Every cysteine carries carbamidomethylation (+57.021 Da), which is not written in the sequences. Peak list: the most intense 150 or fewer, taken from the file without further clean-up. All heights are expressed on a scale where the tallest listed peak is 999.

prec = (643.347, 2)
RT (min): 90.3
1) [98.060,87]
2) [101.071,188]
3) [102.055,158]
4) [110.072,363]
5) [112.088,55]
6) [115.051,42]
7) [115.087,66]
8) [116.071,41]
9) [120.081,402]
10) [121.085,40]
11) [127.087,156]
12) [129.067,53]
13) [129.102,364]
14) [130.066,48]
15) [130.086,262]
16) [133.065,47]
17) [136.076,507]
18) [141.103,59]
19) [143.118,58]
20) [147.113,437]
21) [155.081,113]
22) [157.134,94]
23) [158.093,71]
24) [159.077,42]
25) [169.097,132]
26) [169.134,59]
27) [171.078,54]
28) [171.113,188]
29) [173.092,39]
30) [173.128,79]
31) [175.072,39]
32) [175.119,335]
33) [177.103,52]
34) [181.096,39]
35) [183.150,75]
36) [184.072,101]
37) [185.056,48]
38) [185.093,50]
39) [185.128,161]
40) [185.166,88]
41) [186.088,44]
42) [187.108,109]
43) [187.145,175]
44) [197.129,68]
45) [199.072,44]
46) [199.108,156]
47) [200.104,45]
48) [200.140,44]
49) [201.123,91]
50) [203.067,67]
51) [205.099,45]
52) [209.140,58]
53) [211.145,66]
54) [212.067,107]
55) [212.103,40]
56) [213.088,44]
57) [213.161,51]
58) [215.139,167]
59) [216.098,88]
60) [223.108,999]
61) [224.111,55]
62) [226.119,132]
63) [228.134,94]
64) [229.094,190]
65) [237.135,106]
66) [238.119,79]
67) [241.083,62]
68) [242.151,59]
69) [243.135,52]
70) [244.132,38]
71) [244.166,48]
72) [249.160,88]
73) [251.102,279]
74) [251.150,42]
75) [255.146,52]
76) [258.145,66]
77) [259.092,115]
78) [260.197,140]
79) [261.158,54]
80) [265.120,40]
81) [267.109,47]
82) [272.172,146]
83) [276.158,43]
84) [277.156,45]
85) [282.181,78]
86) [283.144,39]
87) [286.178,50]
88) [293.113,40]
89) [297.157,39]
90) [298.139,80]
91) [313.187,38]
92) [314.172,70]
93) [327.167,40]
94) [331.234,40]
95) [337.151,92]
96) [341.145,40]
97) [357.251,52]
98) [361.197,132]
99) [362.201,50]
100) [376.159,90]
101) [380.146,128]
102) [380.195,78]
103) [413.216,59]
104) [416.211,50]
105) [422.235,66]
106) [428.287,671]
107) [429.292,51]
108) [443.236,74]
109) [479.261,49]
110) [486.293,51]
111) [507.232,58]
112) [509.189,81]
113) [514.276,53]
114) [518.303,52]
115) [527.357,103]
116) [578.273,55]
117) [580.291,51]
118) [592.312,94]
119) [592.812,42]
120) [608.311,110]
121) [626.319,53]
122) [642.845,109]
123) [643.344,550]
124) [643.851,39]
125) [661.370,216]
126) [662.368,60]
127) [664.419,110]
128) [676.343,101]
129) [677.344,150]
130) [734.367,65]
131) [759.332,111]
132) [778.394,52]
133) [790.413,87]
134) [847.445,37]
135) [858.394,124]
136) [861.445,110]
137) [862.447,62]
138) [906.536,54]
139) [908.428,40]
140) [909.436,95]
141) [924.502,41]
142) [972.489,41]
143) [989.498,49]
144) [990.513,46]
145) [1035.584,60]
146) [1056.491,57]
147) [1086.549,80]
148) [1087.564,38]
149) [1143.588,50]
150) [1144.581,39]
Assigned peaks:
147.113	y1+ +K
260.197	y2+ +L
331.234	y3+ +A
428.287	y4+ +P
527.357	y5+ +V
664.419	y6+ +H
906.536	y8+ +EI
1035.584	y9+ +E
518.303	y9++
251.102	b2+ +SY
380.146	b3+ +E
509.189	b4+ +E
759.332	b6+ +IH
858.394	b7+ +V
129.102	y1-H2O+
130.086	y1-NH3+
223.108	a2+
643.344	parent++
282.181	internal PAL
380.195	internal EIH
479.261	internal EIHV
102.055	Imm-E
110.072	Imm-H
136.076	Imm-Y
224.111	a2+ M+1
429.292	y4+ M+1
643.851	parent++ M+1
Peptide: SYEEIHVPALK
Reliability: almost certain
PTMs: none
Intensity explained: 38%
Source protein: U5 small nuclear ribonucleoprotein 200 kDa helicase (snrp-200, Q9U2G0)
Location: 435-445
Protein's organism: Caenorhabditis elegans
Observed mass: 1284.679 Da

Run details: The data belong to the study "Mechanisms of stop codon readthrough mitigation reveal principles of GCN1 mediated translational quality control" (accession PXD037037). Species in the dataset: Caenorhabditis elegans and Homo sapiens. Proteins were digested with trypsin. Fragmentation was carried out by HCD, with Q Exactive HF as the instrument.